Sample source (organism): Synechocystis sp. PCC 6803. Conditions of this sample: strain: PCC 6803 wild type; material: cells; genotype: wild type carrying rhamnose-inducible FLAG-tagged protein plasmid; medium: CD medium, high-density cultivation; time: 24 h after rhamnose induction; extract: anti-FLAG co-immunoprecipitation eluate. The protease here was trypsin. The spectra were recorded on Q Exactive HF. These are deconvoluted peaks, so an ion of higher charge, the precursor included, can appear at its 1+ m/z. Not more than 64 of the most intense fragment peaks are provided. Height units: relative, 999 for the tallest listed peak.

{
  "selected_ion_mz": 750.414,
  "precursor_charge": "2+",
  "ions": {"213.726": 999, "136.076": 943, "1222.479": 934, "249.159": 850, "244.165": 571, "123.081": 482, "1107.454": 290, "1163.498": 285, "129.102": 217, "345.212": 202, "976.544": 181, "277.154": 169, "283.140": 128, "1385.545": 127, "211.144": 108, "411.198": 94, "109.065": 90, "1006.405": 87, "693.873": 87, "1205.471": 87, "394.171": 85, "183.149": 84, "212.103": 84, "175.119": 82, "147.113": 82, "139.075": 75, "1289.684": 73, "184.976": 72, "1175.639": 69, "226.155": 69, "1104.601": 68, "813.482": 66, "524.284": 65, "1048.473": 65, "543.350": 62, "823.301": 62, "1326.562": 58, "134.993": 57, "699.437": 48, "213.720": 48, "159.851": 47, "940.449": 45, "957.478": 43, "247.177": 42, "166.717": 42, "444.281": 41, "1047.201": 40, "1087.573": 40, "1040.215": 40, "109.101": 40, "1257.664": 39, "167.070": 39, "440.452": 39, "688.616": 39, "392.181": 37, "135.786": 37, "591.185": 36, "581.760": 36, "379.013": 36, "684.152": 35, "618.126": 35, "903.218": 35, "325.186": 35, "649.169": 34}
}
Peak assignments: {"immonium Y": 136.076, "y2": 244.165, "y1-H2O": 129.102, "y3": 345.212, "y9": 976.544, "PNA internal": 283.140, "b2": 211.144, "PNAQ internal": 411.198, "y13++": 693.873, "a2": 183.149, "y1": 147.113, "y12": 1289.684, "y11": 1175.639, "y2-H2O": 226.155, "y10": 1104.601, "y8": 813.482, "b5": 524.284, "y5": 543.350, "y7": 699.437, "b9-NH3": 940.449, "b9": 957.478, "y4": 444.281, "y10-NH3": 1087.573, "b3": 325.186}
Candidates: {"LPNAQYNGVVVTPK": "99%"}
Calculated monoisotopic mass: 1498.8144 Da; Backbone bonds with an ion: 12 of 13; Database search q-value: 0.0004; Protein's organism: Synechocystis sp.; Residues the ladder does not order: G8-V9